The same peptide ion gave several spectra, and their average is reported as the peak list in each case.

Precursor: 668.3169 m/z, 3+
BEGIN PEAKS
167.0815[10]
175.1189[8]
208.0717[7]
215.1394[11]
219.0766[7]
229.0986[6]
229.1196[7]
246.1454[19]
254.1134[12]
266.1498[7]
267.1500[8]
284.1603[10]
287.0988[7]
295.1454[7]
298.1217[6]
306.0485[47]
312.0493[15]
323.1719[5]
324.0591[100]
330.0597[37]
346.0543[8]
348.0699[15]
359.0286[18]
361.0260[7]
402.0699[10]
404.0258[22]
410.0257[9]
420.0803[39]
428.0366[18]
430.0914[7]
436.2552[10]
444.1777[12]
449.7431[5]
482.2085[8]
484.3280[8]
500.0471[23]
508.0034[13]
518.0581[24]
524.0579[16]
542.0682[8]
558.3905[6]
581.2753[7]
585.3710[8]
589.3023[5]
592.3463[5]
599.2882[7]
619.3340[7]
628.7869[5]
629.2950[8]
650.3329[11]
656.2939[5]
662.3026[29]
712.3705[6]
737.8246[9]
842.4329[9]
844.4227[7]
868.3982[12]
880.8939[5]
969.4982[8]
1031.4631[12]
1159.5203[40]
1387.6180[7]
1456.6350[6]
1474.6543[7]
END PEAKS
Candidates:
- GNDMISHLYQPMSPSVLN [90%]
Mods: none; Formula: C86H135N23O28S2; Monoisotopic mass: 2001.9288 Da; Intensity explained: 20%; Bonds covered: 8 of 17; Protein: Phosphoenolpyruvate-protein phosphotransferase (ptsI, P08839)
Peak assignments:
mz,ion
1159.5203,b10
246.1454,y2
868.3982,b8
1031.4631,b9
284.1603,internal PSV
737.8246,b13²⁺
629.2950,b11²⁺ 13C
287.0988,b3
1387.6180,b12
266.1498,internal PSV-H2O
229.1196,y2-NH3
1474.6543,b13
844.4227,y8
599.2882,internal PMSPSV
1456.6350,b13-H2O
628.7869,b11²⁺

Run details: The sample was prepared from Escherichia coli. Which fragmentation method? HCD.